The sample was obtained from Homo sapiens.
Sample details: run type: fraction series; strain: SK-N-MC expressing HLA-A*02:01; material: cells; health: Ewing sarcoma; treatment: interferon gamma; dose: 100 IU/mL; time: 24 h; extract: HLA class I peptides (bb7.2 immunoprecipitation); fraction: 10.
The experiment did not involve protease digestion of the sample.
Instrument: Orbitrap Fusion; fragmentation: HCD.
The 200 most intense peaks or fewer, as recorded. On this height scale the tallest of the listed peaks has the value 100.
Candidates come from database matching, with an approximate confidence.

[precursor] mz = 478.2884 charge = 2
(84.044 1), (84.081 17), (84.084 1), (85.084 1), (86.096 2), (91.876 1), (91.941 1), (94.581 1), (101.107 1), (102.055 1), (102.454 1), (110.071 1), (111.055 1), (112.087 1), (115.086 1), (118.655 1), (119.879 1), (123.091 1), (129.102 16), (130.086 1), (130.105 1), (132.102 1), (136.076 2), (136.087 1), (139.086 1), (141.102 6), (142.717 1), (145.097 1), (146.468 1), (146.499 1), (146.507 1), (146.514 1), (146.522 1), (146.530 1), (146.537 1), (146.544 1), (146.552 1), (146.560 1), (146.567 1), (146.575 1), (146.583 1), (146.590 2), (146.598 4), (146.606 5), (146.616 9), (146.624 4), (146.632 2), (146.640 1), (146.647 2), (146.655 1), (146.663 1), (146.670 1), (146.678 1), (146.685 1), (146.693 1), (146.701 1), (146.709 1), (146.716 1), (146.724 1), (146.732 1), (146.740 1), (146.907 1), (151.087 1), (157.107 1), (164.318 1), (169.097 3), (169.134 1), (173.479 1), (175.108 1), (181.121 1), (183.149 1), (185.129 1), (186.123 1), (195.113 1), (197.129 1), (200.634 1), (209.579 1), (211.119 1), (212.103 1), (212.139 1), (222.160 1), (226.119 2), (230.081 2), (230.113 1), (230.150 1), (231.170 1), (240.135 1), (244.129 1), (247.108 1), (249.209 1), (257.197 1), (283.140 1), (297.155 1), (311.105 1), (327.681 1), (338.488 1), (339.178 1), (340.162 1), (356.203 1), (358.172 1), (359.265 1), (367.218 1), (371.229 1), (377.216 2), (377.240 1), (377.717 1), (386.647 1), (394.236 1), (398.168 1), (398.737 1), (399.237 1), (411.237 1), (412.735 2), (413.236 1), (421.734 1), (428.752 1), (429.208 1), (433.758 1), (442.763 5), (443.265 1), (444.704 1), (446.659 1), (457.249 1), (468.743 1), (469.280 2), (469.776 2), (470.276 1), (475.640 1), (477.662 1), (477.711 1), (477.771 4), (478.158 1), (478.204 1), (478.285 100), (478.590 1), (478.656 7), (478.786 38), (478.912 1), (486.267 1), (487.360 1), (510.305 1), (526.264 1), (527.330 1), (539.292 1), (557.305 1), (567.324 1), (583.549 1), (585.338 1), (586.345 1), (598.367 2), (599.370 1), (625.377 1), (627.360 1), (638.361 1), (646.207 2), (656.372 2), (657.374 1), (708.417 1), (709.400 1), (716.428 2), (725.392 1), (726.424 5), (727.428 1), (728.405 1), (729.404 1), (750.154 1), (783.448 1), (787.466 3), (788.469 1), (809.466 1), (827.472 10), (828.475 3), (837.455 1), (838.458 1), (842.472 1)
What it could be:
* KTQARPVGV | 99%
Elemental formula: C41H74N14O12
Monoisotopic mass: 954.5611 Da
Explained intensity: 55%
Backbone bonds with an ion: 6 of 8
Order not shown by the fragments: P6-V7, G8-V9
Identified fragments: 84.04 = immonium Q-NH3, 84.08 = immonium K-NH3, 85.08 = immonium K-NH3 13C, 101.11 = a1, 112.09 = immonium R-NH3, 175.11 = y2, 212.14 = b2-H2O, 230.15 = b2, 371.23 = y4, 411.24 = b4-H2O, 469.28 = precursor-H2O^2, 469.78 = precursor-NH3^2, 470.28 = precursor-NH3^2 13C, 478.29 = precursor^2, 478.79 = precursor^2 13C, 510.31 = y5-NH3, 527.33 = y5, 598.37 = y6, 599.37 = y6 13C, 709.40 = y7-NH3, 726.42 = y7, 727.43 = y7 13C, 809.47 = y8-H2O, 827.47 = y8, 828.48 = y8 13C